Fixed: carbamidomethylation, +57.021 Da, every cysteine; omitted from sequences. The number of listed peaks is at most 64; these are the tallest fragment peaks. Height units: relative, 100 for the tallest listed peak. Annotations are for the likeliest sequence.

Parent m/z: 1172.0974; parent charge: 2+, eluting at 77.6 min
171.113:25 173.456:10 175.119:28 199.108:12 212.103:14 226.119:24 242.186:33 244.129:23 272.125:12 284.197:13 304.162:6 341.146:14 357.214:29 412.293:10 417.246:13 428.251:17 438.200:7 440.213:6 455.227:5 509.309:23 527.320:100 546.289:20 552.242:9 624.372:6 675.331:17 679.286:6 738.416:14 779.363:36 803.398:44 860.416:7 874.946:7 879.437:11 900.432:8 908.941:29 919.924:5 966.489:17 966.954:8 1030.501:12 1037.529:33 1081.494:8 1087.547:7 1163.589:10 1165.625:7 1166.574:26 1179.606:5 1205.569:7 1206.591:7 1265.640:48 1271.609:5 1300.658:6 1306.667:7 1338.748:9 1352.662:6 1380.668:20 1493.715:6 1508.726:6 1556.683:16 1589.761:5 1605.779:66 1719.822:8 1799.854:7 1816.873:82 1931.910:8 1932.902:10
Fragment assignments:
ion	m/z
y1	175.119
y2	304.162
y3	417.246
y4	546.289
y5	675.331
y7	966.489
y8	1037.529
y9	1166.574
y10	1265.640
y11	1380.668
y12	1508.726
y13	1605.779
y13^2	803.398
y14	1719.822
y14^2	860.416
y15	1816.873
y15^2	908.941
y16	1931.910
y17^2	1030.501
b2	171.113
b3	284.197
b4	412.293
b5	527.320
b6	624.372
b7	738.416
b12	1306.667
y15-NH3	1799.854
y15-NH3^2	900.432
b5-H2O	509.309
precursor-NH3^2	1163.589
int PN	212.103
int PQ	226.119
int IK	242.186
int KD	244.129
int PQD	341.146
int IKD	357.214
int AIKD	428.251
int PQDV	440.213
int KDPN	455.227
int PNPQD	552.242
y16+i	1932.902
Sequence: VAIKDPNPQDVEAYKEELER - firm, 99%
Elemental formula: C102H163N27O36; Mass error: +2.1 ppm; Backbone bonds with an ion: 17 of 19; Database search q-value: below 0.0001; From protein: Peptidyl-prolyl cis-trans isomerase (HMPREF0397_1674, D5REN9); Location: 216-235; Precursor neutral mass: 2342.180 Da; Residues whose order the peaks leave open: V1-A2, Y14-K15

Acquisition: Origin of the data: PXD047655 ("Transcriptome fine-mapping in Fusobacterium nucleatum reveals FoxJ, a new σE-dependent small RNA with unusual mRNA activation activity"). The sample is from Fusobacterium nucleatum subsp. nucleatum ATCC 23726. Recorded for this sample: strain: ATCC 23726; material: cells; genome: NZ_CP028109.1. Protein cleavage by trypsin. Which instrument and fragmentation? Orbitrap Fusion and HCD.